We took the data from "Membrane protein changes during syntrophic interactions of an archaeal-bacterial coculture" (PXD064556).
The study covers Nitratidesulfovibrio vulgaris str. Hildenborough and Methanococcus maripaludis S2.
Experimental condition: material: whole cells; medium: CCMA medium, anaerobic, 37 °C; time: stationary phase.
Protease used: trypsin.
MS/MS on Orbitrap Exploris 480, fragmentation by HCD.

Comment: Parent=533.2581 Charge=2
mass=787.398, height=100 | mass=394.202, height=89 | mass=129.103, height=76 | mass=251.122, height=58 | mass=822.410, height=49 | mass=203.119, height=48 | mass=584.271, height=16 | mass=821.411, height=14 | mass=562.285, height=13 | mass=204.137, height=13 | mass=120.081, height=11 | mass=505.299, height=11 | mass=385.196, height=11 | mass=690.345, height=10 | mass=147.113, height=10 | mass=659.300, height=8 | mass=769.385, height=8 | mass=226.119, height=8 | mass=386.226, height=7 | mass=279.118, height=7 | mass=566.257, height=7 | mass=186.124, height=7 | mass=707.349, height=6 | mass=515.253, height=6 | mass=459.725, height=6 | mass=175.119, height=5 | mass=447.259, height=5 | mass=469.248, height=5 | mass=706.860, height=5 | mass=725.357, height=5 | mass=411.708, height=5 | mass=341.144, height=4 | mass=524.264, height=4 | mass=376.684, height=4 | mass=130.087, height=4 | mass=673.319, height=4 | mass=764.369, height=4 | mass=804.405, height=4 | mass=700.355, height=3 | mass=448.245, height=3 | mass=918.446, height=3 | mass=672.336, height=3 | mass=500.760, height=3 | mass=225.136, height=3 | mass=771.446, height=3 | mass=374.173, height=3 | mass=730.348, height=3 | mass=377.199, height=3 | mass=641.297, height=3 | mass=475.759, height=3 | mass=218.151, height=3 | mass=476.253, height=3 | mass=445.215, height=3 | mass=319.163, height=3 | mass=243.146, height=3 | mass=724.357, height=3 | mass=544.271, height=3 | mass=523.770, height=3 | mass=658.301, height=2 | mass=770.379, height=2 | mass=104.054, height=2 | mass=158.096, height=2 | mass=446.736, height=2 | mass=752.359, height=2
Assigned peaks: 787.40 = y7; 394.20 = y7^2; 129.10 = y1-H2O; 251.12 = a2; 584.27 = internal PQDKD; 562.29 = y5; 204.14 = y2; 120.08 = F immonium; 385.20 = y7-H2O^2; 690.35 = y6; 147.11 = y1; 769.39 = y7-H2O; 226.12 = internal PQ; 279.12 = b2; 186.12 = y2-H2O; 459.73 = y8^2; 447.26 = y4; 341.14 = internal PQD; 130.09 = y1-NH3; 673.32 = y6-NH3; 918.45 = y8; 672.34 = y6-H2O; 319.16 = y3; 544.27 = y5-H2O; 770.38 = y7-NH3; 104.05 = M immonium
Suggested sequence: FMPQDKDGK
P(correct): 0.99
Elemental formula: C46H72N12O15S
Calculated monoisotopic mass: 1064.4961 Da
Backbone bonds with an ion: 8 of 8
Source protein: Phosphoglucomutase, alpha-D-glucose phosphate-specific (pgm, Q72C56)
Position in protein: 269-277
Neutral mass: 1064.502 Da
Stretches of unproven order: none
Probably co-isolated: GGKPFEATEK, 2+, precursor 532.28. Ions: 243.15 = b3; 448.25 = y4; 724.36 = y6; 821.41 = y7